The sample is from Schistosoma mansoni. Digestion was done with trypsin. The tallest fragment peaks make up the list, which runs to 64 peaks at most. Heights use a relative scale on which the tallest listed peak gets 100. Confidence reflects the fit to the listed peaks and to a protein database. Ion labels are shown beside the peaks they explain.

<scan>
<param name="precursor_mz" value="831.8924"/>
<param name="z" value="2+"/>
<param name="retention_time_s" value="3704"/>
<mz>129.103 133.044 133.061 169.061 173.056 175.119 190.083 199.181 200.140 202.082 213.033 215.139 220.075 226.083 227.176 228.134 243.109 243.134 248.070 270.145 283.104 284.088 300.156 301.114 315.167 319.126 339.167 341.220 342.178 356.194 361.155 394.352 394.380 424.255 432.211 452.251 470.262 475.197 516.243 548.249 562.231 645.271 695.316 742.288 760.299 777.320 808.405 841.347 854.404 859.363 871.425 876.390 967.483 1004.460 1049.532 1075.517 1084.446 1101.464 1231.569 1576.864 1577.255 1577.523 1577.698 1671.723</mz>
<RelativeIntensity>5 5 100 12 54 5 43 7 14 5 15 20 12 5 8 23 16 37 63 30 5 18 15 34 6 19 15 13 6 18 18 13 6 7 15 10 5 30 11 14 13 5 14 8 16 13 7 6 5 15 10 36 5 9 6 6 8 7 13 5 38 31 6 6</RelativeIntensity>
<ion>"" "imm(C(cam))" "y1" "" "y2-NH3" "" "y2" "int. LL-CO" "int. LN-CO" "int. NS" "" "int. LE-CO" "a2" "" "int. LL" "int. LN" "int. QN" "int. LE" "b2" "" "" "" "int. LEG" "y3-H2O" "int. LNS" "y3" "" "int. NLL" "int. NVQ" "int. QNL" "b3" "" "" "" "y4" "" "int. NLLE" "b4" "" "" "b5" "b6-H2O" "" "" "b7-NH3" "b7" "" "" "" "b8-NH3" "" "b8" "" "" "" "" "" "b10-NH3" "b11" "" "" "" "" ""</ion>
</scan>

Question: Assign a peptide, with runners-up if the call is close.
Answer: {"SC[Carbamidomethyl]LNSTNVQNLLEGN": "99%"}

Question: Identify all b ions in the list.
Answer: b2, b3, b4, b5, b7, b8 and b11.

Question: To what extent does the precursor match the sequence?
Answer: With a calculated m/z of 831.8912, the error comes to +1.4 ppm.

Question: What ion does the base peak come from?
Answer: The peak at m/z 133.061 is the ion y1, which here means the last residue (N), charge 1+.